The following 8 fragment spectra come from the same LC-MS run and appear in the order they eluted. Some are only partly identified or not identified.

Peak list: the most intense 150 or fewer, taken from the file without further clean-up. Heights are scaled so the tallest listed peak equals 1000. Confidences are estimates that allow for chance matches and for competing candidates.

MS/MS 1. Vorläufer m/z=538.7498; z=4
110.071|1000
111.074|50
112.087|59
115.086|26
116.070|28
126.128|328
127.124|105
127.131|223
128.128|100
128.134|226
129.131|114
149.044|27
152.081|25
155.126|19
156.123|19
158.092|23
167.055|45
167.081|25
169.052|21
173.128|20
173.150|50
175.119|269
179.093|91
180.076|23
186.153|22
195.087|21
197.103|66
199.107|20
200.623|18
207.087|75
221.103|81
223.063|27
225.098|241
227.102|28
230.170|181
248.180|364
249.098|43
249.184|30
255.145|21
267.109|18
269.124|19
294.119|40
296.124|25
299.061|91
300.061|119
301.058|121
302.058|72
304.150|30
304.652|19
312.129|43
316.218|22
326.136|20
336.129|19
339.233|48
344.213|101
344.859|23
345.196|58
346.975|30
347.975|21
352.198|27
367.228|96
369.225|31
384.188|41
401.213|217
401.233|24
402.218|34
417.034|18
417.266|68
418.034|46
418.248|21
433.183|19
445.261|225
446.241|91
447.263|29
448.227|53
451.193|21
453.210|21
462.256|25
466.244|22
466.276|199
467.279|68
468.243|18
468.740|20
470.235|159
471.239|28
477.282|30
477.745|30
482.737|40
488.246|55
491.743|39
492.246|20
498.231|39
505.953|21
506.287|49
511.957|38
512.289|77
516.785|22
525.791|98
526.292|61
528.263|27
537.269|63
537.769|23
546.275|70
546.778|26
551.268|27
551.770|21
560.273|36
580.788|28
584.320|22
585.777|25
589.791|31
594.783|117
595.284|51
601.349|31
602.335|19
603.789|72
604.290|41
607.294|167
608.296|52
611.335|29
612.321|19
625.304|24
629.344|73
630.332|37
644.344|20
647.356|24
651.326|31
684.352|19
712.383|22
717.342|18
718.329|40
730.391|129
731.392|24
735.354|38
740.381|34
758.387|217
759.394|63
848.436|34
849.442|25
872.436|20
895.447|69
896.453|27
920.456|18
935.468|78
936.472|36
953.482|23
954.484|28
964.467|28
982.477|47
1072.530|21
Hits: unknown

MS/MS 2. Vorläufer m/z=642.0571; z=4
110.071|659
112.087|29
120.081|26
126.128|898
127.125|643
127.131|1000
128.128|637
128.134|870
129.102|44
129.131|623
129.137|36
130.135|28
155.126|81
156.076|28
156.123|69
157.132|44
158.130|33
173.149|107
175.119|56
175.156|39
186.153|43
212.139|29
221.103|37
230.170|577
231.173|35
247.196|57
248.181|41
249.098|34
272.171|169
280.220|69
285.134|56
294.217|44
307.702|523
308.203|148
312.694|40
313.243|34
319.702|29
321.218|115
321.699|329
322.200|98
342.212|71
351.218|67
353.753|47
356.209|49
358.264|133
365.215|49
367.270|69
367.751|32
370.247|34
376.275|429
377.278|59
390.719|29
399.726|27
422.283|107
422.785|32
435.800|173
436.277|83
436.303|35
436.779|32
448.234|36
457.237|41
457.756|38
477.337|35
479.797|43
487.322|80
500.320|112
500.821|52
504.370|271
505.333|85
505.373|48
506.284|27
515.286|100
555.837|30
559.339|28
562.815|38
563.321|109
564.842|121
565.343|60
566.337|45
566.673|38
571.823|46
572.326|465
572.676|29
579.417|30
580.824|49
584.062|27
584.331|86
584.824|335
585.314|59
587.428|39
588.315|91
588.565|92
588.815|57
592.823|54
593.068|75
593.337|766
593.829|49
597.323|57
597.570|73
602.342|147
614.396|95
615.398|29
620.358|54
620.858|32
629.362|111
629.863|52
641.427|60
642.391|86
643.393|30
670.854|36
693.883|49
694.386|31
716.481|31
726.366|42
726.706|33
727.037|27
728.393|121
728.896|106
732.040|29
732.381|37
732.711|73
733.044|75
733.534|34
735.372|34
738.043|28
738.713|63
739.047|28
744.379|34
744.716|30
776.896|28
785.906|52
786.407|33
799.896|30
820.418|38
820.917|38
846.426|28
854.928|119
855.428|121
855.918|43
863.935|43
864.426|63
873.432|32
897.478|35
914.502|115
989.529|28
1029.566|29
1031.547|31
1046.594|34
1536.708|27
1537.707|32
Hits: none found

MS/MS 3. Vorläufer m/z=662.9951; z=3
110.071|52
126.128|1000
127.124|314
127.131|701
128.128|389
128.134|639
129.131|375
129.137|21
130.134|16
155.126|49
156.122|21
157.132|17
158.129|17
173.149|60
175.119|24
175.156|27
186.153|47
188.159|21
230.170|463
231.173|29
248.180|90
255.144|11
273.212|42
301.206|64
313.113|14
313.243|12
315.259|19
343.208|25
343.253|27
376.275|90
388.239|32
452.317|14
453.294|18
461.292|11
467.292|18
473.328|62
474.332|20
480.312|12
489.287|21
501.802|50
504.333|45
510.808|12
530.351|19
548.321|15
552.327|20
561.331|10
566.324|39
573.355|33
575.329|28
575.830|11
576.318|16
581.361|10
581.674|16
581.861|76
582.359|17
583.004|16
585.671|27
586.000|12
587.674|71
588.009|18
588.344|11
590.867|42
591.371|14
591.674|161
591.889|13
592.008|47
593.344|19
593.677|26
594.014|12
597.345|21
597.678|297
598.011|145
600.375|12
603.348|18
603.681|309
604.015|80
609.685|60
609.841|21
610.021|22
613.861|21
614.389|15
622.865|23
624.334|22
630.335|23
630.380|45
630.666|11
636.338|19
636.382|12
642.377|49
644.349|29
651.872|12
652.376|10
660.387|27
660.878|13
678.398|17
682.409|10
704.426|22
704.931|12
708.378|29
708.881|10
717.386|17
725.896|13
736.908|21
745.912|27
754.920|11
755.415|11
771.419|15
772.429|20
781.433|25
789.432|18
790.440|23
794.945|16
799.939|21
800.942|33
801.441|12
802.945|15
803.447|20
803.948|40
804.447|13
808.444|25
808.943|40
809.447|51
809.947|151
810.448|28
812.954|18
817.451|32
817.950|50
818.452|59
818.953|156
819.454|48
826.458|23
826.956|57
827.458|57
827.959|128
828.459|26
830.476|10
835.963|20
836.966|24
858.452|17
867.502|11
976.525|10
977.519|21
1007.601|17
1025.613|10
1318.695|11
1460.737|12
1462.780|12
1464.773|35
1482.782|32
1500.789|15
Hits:
#1 [+229.1629]-ASTSK[+229.1629]S[+79.9663]ESS[+79.9663]QK[+229.1629] (confidence 85%)
Taxon: Homo sapiens
Peaks accounted for: y1 (376.275); y2 (504.333); b1 (301.206); b2 (388.239); b3 (489.287); b4 (576.318); b5++ (467.292); y3-H3PO4 (573.355); y4-H3PO4 (660.387); y5-H3PO4 (789.432); b6-H3PO4++ (501.802); b7-H3PO4++ (566.324); b8-H3PO4++ (609.841); a1 (273.212); a3 (461.292); a4 (548.321); p-H3PO4+++ (630.335); cleaved tag (230.170); reporter (126.128); reporter (127.124); reporter (127.131); reporter (128.128); reporter (128.134); reporter (129.131); reporter (129.137); reporter (130.134); cleaved tag iso1 (231.173); p-H3PO4+++ iso1 (630.666)

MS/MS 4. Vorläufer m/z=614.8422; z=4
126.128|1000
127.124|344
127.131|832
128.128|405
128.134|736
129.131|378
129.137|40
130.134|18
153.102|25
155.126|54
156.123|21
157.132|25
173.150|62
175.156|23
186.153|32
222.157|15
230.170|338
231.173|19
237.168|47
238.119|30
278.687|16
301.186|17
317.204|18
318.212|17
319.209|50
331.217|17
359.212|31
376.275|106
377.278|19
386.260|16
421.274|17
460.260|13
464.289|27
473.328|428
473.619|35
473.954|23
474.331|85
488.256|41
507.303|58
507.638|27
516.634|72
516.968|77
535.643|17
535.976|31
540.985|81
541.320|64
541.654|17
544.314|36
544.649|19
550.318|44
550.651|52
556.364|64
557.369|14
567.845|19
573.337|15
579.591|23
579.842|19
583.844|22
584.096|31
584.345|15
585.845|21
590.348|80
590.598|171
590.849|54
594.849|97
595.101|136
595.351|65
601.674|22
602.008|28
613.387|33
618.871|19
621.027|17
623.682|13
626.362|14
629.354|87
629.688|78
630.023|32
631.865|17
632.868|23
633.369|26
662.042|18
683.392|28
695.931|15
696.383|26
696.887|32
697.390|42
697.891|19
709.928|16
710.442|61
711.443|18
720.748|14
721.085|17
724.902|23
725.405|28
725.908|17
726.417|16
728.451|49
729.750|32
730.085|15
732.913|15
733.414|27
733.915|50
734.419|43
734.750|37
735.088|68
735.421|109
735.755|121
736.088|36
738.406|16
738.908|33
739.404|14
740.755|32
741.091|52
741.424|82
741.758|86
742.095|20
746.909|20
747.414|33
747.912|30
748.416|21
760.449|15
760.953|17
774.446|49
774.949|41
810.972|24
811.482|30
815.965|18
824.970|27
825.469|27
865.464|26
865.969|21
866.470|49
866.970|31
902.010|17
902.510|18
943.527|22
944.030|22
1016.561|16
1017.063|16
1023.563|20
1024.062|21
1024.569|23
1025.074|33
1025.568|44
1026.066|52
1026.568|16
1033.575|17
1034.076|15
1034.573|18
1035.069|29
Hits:
#1 [+229.1629]-EESK[+229.1629]K[+229.1629]EETPGT[+79.9663]PK[+229.1629] (confidence 90%)
#2 [+229.1629]-EESK[+229.1629]K[+229.1629]EET[+79.9663]PGTPK[+229.1629] (confidence 10%)
The site of the modification is ambiguous.
Taxon: Homo sapiens
Peaks accounted for for the first candidate: y1 (376.275); y2 (473.328); y2++ (237.168); b1 (359.212); b2 (488.256); b6++ (709.928); b6+++ (473.619); b7++ (774.446); b7+++ (516.634); b8++ (824.970); b8+++ (550.318); b10++ (902.010); b10+++ (601.674); y3-H3PO4 (556.364); y3-H3PO4++ (278.687); y5-H3PO4 (710.442); y6-H3PO4 (811.482); b8-H2O++ (815.965); b11-H3PO4++ (943.527); a1 (331.217); a2 (460.260); p-H3PO4++++ (590.348); cleaved tag (230.170); reporter (126.128); reporter (127.124); reporter (127.131); reporter (128.128); reporter (128.134); reporter (129.131); reporter (129.137); reporter (130.134); cleaved tag iso1 (231.173); y1 iso1 (377.278); b6+++ iso1 (473.954); y2 iso1 (474.331); b7+++ iso1 (516.968); b8+++ iso1 (550.651); y3-H3PO4 iso1 (557.369); p-H3PO4++++ iso1 (590.598); p-H3PO4++++ iso2 (590.849); b10+++ iso1 (602.008); y5-H3PO4 iso1 (711.443); b7++ iso1 (774.949); b8++ iso1 (825.469); b10++ iso1 (902.510); b11-H3PO4++ iso1 (944.030)

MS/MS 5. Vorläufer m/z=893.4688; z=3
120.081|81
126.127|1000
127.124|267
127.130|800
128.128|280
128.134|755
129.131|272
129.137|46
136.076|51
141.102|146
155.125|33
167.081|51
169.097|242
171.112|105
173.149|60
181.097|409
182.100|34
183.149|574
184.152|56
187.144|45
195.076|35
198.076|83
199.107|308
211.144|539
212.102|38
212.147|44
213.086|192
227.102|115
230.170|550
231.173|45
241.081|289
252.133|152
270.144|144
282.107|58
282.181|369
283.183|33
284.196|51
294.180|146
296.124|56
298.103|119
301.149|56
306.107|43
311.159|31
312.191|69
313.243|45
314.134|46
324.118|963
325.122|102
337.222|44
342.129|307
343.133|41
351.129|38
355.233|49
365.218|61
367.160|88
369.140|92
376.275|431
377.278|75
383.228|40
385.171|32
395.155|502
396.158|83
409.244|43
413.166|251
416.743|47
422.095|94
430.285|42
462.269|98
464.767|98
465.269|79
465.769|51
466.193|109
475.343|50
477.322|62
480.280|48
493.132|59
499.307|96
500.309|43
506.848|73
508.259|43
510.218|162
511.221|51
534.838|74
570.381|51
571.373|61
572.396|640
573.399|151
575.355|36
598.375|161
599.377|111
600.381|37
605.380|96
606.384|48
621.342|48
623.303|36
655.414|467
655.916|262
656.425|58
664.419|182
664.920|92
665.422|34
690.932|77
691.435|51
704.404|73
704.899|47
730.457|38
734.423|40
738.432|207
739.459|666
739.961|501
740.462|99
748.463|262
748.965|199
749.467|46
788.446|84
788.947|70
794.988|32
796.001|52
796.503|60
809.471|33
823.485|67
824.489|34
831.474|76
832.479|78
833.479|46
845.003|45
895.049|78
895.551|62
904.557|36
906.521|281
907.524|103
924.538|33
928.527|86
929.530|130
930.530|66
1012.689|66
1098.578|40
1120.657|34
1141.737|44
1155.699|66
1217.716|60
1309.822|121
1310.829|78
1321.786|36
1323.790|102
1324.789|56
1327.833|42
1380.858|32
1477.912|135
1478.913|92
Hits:
#1 [+42.0106]-S[+79.9663]ETAPLAPTIPAPAEK[+229.1629]T[+79.9663]PVK[+229.1629] (confidence 90%)
#2 [+42.0106]-SET[+79.9663]APLAPTIPAPAEK[+229.1629]T[+79.9663]PVK[+229.1629] (confidence 10%)
The site of the modification is ambiguous.
Taxon: Homo sapiens
Peaks accounted for for the first candidate: y1 (376.275); y2 (475.343); y3 (572.396); y8++ (704.404); y10++ (788.446); y5-H3PO4 (1012.689); y5-H3PO4++ (506.848); y6-H3PO4 (1141.737); y6-H3PO4++ (571.373); y8-H3PO4 (1309.822); y8-H3PO4++ (655.414); y9-H3PO4 (1380.858); y9-H3PO4++ (690.932); y10-H3PO4 (1477.912); y10-H3PO4++ (739.459); y11-H3PO4++ (796.001); b2-H3PO4 (241.081); b3-H3PO4 (342.129); b3-H2O (422.095); b4-H3PO4 (413.166); b4-H2O (493.132); b5-H3PO4 (510.218); b6-H3PO4 (623.303); int(TAP-H2O) (252.133); int(TAP) (270.144); int(APL) (282.181); int(PTI-H2O) (294.180); int(PTI) (312.191); int(TAPL) (383.228); int(PTIP) (409.244); int(PLAPT) (480.280); int(PAPAEK[+229.1629]) (823.485); cleaved tag (230.170); reporter (126.127); reporter (127.124); reporter (127.130); reporter (128.128); reporter (128.134); reporter (129.131); reporter (129.137); cleaved tag iso1 (231.173); int(APL) iso1 (283.183); b3-H3PO4 iso1 (343.133); y1 iso1 (377.278); b5-H3PO4 iso1 (511.221); y3 iso1 (573.399); y8-H3PO4++ iso1 (655.916); y9-H3PO4++ iso1 (691.435); y10-H3PO4++ iso1 (739.961); y10-H3PO4++ iso2 (740.462); y10++ iso1 (788.947); y11-H3PO4++ iso1 (796.503); int(PAPAEK[+229.1629]) iso1 (824.489); y8-H3PO4 iso1 (1310.829); y10-H3PO4 iso1 (1478.913)

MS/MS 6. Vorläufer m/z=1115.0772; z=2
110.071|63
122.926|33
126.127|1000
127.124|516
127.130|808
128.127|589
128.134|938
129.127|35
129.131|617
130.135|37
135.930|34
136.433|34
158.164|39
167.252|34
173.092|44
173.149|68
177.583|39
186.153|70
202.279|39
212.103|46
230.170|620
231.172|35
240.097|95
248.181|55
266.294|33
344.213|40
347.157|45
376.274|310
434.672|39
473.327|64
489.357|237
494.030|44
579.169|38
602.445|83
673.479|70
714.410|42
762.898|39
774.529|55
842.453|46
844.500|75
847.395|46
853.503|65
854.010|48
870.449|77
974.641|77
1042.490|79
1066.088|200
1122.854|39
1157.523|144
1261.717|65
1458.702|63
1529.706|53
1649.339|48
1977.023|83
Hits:
#1 [+42.0106]-ASGADS[+79.9663]K[+229.1629]GDDLSTAILK[+229.1629] (confidence 55%)
#2 [+42.0106]-AS[+79.9663]GADSK[+229.1629]GDDLSTAILK[+229.1629] (confidence 40%)
The site of the modification is ambiguous.
Taxon: Homo sapiens
Peaks accounted for for the first candidate: y1 (376.274); y2 (489.357); y3 (602.445); y4 (673.479); y5 (774.529); y7 (974.641); y10 (1261.717); y12-H3PO4++ (844.500); b3-H2O (240.097); b7-H3PO4 (870.449); b9-H3PO4 (1042.490); b10-H3PO4 (1157.523); a2 (173.092); p-H3PO4++ (1066.088); cleaved tag (230.170); reporter (126.127); reporter (127.124); reporter (127.130); reporter (128.127); reporter (128.134); reporter (129.127); reporter (129.131); reporter (130.135); cleaved tag iso1 (231.172)

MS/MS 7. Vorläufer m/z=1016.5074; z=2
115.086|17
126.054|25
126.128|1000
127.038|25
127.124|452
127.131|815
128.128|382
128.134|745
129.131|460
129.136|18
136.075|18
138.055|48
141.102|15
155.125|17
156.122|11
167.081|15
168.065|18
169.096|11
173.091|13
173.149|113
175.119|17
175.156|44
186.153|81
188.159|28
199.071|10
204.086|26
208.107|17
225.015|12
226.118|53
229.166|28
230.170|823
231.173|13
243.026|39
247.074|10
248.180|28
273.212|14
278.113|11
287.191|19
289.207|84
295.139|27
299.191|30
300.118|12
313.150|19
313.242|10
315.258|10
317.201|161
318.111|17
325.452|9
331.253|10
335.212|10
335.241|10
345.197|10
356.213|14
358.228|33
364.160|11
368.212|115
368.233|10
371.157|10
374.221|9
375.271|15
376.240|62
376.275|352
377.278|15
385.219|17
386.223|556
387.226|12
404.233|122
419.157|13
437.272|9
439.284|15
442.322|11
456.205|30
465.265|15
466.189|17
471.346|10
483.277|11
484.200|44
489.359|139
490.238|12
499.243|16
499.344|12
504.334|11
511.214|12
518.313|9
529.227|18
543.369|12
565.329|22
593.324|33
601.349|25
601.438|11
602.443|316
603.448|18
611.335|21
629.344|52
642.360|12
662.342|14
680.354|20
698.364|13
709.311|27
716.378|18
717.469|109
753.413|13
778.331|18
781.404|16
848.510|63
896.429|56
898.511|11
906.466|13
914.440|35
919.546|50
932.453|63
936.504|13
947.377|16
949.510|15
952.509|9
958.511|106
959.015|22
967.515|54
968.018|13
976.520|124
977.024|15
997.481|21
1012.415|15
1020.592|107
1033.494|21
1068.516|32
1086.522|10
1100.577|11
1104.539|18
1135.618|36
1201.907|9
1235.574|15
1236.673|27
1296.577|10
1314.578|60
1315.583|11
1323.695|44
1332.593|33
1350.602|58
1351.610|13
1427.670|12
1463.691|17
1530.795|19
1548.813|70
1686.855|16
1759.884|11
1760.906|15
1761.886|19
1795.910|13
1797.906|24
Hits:
#1 [+229.1629]-SS[+79.9663]PQSTDTAMDLLK[+229.1629] (confidence 99%)
Taxon: Homo sapiens
Peaks accounted for: y1 (376.275); y2 (489.359); y3 (602.443); y4 (717.469); y5 (848.510); y6 (919.546); y7 (1020.592); y8 (1135.618); y9 (1236.673); y10 (1323.695); y12 (1548.813); b1 (317.201); b2 (484.200); b4 (709.311); b7 (1012.415); y2-H2O (471.346); y12-H2O (1530.795); b2-H3PO4 (386.223); b2-H2O (466.189); b3-H3PO4 (483.277); b4-H3PO4 (611.335); b5-H3PO4 (698.364); b5-H2O (778.331); b7-H3PO4 (914.440); b9-H3PO4 (1086.522); b11-H3PO4 (1332.593); a1 (289.207); a2 (456.205); p-H3PO4++ (967.515); int(TA) (173.091); int(PQ) (226.118); int(MD) (247.074); int(PQS-H2O) (295.139); int(PQS) (313.150); int(AMD) (318.111); int(DTAM) (419.157); int(PQSTD) (529.227); cleaved tag (230.170); reporter (126.128); reporter (127.124); reporter (127.131); reporter (128.128); reporter (128.134); reporter (129.131); reporter (129.136); cleaved tag iso1 (231.173); y1 iso1 (377.278); b2-H3PO4 iso1 (387.226); y3 iso1 (603.448); p-H3PO4++ iso1 (968.018)

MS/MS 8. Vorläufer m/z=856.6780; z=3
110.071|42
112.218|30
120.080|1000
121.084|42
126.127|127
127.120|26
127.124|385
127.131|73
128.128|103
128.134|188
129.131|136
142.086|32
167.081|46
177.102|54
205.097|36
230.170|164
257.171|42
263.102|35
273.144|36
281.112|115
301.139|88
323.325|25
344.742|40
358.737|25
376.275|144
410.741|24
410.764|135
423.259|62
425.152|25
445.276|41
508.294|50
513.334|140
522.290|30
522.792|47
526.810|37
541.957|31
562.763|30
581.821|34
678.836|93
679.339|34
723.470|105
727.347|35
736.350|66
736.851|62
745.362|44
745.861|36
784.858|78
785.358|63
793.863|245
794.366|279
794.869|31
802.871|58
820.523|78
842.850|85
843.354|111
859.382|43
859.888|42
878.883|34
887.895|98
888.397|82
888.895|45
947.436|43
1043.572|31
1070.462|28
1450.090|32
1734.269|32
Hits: no reliable match

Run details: Sample from Homo sapiens. The protein sample was treated with trypsin for digestion. The spectra were recorded on Q Exactive.